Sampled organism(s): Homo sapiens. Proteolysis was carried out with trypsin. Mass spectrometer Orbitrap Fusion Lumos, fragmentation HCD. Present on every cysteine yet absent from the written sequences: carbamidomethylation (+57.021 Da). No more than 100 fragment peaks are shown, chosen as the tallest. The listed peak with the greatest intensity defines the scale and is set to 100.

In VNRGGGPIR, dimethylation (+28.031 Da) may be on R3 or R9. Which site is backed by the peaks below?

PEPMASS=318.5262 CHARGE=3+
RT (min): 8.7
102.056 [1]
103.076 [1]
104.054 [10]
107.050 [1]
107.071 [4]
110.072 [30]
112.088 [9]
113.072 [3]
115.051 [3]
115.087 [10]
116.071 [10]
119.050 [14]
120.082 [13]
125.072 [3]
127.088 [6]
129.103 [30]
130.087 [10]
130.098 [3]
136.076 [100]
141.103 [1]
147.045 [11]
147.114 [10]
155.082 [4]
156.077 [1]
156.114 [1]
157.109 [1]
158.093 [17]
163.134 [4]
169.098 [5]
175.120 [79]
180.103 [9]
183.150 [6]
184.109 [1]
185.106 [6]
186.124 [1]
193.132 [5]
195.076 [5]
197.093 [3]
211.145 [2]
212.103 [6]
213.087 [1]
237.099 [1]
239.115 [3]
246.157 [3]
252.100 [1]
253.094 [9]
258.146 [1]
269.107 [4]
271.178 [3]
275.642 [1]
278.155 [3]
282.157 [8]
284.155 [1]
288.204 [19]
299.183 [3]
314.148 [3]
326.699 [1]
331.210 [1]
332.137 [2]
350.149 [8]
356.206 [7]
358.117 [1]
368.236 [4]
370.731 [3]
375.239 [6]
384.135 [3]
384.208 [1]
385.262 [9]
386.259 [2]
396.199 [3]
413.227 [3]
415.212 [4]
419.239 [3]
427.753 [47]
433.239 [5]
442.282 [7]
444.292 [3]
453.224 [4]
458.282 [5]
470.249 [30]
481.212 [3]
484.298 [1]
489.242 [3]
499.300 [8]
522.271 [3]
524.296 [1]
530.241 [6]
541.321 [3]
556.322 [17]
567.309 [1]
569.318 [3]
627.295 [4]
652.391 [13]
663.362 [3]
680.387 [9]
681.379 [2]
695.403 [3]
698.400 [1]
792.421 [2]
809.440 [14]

Position of the modification: R3. Written out: VNR(+28.03)GGGPIR. R3 fits y1 at 175.120, y2 at 288.204 and y6 at 556.322; the alternative, R9, fails to.

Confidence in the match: good, 90%
Peak identities:
y1 175.120
y2 288.204
y3 385.262
y3^2 193.132
y4 442.282
y5 499.300
y6 556.322
y7^2 370.731
y8^2 427.753
b6 569.318
y1-H2O 157.109
y1-NH3 158.093
y2-NH3 271.178
y8-NH3^2 419.239
b2-NH3 197.093
a2 186.124
a6 541.321
internal GGP 212.103
internal R(+28.03)GG 299.183
internal NR(+28.03)G 356.206
internal NR(+28.03)GG 413.227
imm. R-NH3 112.088